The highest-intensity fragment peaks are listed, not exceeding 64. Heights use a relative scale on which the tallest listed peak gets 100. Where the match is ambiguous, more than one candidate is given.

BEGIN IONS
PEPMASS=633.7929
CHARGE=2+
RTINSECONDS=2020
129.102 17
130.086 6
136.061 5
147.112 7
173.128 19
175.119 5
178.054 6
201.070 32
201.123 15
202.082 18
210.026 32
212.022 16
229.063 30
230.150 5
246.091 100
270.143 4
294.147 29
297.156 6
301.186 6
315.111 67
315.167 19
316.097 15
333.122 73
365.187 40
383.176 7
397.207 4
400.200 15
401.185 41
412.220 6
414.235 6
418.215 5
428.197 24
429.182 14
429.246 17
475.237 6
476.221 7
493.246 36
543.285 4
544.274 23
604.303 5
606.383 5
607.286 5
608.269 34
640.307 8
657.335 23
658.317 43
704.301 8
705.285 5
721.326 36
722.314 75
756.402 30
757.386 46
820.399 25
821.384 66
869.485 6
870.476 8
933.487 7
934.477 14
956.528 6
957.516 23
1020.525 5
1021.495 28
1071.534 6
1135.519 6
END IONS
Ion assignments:
- 147.112: y1
- 294.147: y2
- 365.187: y3
- 493.246: y4
- 608.269: y5
- 722.314: y6
- 821.384: y7
- 934.477: y8
- 1021.495: y9
- 1135.519: y10
- 246.091: b2
- 333.122: b3
- 129.102: y1-H2O
- 130.086: y1-NH3
- 230.150: y2-CH4SO
- 301.186: y3-CH4SO
- 429.246: y4-CH4SO
- 476.221: y4-NH3
- 544.274: y5-CH4SO
- 658.317: y6-CH4SO
- 705.285: y6-NH3
- 757.386: y7-CH4SO
- 229.063: b2-NH3
- 315.111: b3-H2O
- 316.097: b3-NH3
- 428.197: b4-H2O
- 429.182: b4-NH3
- 173.128: int SL-CO
- 201.123: int SL
- 202.082: int NS
- 297.156: int NSL-H2O
- 315.167: int NSL
- 414.235: int NSLV
Putative IDs:
1) MNSLVNN[+0.9840]QAM[+15.9949]K (high, 85%)
2) MNSLVN[+0.9840]NQAM[+15.9949]K (very low, 10%)
Chemical formula: C50H87N15O19S2
Calculated mass: 1265.5744 Da
Precursor error: -2.5 ppm
Matched intensity: 70%
Bond coverage: 10 of 10
Neutral mass: 1265.571 Da

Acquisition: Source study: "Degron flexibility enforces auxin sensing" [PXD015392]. Sample from Arabidopsis thaliana. Proteins were proteolysed with trypsin. The mass spectrometer was Q Exactive Plus.